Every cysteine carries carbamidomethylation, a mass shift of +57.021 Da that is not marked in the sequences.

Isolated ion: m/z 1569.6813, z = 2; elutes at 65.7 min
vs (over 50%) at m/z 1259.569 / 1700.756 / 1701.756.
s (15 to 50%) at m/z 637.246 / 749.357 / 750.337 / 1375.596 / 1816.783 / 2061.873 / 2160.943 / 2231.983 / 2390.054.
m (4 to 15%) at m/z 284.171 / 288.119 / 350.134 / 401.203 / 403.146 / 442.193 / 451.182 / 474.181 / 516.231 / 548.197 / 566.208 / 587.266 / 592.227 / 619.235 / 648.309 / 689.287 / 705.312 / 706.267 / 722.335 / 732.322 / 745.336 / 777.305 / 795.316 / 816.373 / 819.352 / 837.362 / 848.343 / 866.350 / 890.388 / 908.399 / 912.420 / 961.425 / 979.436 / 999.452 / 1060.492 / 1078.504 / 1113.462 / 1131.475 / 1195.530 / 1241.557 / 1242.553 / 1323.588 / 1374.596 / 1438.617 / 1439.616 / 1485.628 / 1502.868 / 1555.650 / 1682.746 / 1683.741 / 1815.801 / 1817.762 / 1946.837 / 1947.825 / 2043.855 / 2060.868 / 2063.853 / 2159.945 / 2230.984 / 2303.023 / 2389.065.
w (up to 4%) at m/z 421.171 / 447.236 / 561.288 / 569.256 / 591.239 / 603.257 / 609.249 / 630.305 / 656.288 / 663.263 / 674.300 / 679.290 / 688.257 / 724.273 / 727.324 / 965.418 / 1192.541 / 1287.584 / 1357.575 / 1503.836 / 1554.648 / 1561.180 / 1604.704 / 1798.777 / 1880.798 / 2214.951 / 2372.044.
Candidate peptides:
#1 YADTDAISAAVNMDPTQDPYSYTSNYHK (secure)
Formula: C136H196N34O50S
Theoretical neutral mass: 3137.3560 Da
Precursor error: -2.5 ppm
Bonds covered: 20 of 27
Precursor neutral mass: 3137.348 Da
Fragment ions: 284.171: y2, 288.119: internal-ADT, 350.134: b3, 401.203: internal-TDAI, 403.146: internal-ADTD, 442.193: internal-DPTQ, 447.236: y3, 451.182: b4, 548.197: b5-H2O, 566.208: b5, 609.249: a6, 619.235: b6-H2O, 630.305: y5-H2O, 637.246: b6, 648.309: y5, 722.335: a7, 732.322: b7-H2O, 749.357: y6, 750.337: b7, 819.352: b8-H2O, 837.362: b8, 890.388: b9-H2O, 908.399: b9, 912.420: y7, 961.425: b10-H2O, 979.436: b10, 999.452: y8, 1060.492: b11-H2O, 1078.504: b11, 1192.541: b12, 1241.557: y10-H2O, 1242.553: y10-NH3, 1259.569: y10, 1323.588: b13, 1357.575: y11-NH3, 1374.596: y11, 1375.596: y11 isotope, 1438.617: b14, 1439.616: b14 isotope, 1485.628: y12-NH3, 1561.180: precursor-NH3++, 1682.746: y14-H2O, 1683.741: y14-NH3, 1700.756: y14, 1701.756: y14 isotope, 1946.837: y16, 1947.825: y16 isotope, 2043.855: y17-NH3, 2060.868: y17, 2061.873: y17 isotope, 2159.945: y18, 2230.984: y19

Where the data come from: The sample derives from Segatella baroniae B14. Recorded for this sample: strain: B14; material: cells; medium: M2-B. Peptides were generated by digestion with trypsin. Instrument = Q Exactive HF; fragmentation = HCD.